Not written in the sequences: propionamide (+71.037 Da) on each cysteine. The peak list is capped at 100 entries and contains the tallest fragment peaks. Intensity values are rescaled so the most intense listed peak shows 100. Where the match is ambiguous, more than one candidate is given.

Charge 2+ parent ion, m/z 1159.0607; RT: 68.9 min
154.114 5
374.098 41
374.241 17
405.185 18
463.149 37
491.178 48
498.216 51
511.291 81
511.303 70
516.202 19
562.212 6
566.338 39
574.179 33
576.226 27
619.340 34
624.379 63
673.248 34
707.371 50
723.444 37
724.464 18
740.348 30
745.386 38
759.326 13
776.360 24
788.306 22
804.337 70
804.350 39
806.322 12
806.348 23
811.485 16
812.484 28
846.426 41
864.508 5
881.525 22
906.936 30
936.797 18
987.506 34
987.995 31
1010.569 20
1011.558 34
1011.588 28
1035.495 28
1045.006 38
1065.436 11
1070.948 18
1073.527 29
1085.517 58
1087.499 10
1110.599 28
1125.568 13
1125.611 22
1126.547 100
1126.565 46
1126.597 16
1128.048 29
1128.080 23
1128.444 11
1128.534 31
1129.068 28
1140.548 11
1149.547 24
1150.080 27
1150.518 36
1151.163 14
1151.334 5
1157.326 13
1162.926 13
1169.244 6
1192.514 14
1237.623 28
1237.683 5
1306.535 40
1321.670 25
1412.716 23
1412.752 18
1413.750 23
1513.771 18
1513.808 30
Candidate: VEDM[Oxidation]AELTCLN[Deamidated]EASVLHNLK
Est. probability: 0.98
Modifications: oxidation on M4 and deamidation on N11 | Theoretical neutral mass: 2316.0977 Da | Error: +3.9 ppm | Share of listed intensity explained: 27% | Observed mass: 2316.107 Da | Order taken from the database: V1-E2, E6-L7, C9-L10, A13-S14, N18-K20
Peak annotations:
* 374.241 = y3
* 463.149 = int(EDM[Oxidation]A)
* 491.178 = b4
* 511.303 = y4
* 562.212 = b5
* 624.379 = y5
* 673.248 = b6-H2O
* 723.444 = y6
* 740.348 = b7-CH4SO
* 804.350 = b7
* 864.508 = y8-NH3
* 881.525 = y8
* 987.506 = y17++
* 1010.569 = y9
* 1045.006 = y18++
* 1125.611 = y10
* 1128.534 = b10-CH4SO
* 1192.514 = b10
* 1412.716 = y12
* 1513.771 = y13

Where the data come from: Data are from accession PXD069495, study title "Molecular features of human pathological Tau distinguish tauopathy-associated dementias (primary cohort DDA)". Sampled organism(s): Homo sapiens. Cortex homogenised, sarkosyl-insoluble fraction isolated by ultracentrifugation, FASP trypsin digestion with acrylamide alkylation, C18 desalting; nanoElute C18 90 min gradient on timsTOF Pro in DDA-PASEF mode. Sample conditions: material: cerebral cortex; clinical group: chronic traumatic encephalopathy; extract: sarkosyl-insoluble fraction. Digestion: trypsin. Acquired on timsTOF Pro.